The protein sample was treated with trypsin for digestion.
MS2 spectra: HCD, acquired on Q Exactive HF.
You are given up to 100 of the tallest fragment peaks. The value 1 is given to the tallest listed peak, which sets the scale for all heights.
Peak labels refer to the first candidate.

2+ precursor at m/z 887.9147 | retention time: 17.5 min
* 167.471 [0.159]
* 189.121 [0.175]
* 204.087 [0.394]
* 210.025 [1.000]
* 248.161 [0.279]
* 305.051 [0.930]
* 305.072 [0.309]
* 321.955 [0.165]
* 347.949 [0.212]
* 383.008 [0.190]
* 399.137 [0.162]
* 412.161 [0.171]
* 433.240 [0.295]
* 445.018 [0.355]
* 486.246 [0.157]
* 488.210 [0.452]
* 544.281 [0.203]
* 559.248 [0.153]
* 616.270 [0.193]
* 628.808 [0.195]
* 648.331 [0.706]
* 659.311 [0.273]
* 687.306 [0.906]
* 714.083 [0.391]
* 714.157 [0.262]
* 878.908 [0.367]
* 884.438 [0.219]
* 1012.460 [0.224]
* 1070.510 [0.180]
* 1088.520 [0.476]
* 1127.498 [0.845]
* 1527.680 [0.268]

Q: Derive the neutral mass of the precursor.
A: Computed: 1773.815 Da. Method: (m/z − 1.00728) × 2.

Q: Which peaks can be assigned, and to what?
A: {"687.306": "b7", "1127.498": "b11", "648.331": "y6", "1088.520": "y10", "488.210": "b4", "878.908": "precursor-H2O++", "433.240": "y4", "248.161": "y2", "659.311": "a7", "1527.680": "b15", "1012.460": "b10", "616.270": "b6", "1070.510": "y10-H2O", "559.248": "b5"}

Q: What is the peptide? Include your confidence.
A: SREDAGAPVEDSQGQTK
ID confidence: 0.99
Competing matches: n/a

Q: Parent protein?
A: Secretogranin-1 (Chgb, P16014), residues 100 to 116.

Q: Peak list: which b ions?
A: b4, b5, b6, b7, b10, b11 and b15.

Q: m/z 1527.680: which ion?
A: The peak at m/z 1527.680 is b15: the first 15 residues (SREDAGAPVEDSQGQ), charge 1+.

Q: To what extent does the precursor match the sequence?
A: Calculated m/z: 887.9137; error: +1.1 ppm.